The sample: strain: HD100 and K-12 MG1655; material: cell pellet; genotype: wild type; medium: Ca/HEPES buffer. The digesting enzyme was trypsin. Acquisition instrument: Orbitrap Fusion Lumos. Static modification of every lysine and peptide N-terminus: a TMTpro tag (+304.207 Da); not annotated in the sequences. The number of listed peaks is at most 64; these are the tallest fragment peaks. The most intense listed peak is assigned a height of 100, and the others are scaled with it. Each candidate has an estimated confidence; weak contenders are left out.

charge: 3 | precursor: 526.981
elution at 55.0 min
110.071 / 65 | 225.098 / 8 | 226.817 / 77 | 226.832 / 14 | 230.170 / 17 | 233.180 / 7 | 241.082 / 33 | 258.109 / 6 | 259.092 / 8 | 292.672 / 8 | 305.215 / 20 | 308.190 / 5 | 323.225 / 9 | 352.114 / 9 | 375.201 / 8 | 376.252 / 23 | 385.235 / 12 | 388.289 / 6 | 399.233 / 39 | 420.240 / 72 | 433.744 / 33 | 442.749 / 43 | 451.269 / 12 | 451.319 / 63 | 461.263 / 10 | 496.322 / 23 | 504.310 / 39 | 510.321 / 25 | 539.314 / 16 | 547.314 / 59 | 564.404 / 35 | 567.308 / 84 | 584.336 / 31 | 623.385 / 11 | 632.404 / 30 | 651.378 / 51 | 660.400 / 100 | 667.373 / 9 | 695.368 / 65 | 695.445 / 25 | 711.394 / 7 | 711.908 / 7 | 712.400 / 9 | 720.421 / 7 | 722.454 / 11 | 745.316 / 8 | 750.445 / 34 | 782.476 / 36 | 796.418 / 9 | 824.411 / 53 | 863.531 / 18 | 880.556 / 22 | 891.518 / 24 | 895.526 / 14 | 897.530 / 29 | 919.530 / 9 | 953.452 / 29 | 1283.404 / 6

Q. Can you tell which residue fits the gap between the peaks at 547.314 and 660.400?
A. A difference of 113.086 is observed; it matches leucine or isoleucine (L/I), residue mass 113.084.

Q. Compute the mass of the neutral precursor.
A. It is 1577.921 Da, since (m/z − 1.00728) × 3 gives that value.

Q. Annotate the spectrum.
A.
451.319 → y1 +K
564.404 → y2 +L
695.445 → y3 +M
782.476 → y4 +S
919.530 → y5 +H
376.252 → b1 +A
547.314 → b3 +NG
660.400 → b4 +L
399.233 → b5^2 +H
442.749 → b6^2 +S
451.269 → y5-18^2
433.744 → b6-18^2
632.404 → a4
110.071 → H immonium
305.215 → intact tag

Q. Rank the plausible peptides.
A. ANGLHSMLK [99%]

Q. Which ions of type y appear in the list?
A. y1, y2, y3, y4 and y5.

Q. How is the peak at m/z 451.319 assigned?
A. m/z 451.319: y1, the last residue (K), charge 1+.

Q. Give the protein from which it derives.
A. Regulator of cysteine desulfurase activity (sufE, Q6MLP6), residues 119 to 127.

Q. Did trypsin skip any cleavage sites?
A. Missed sites: 0.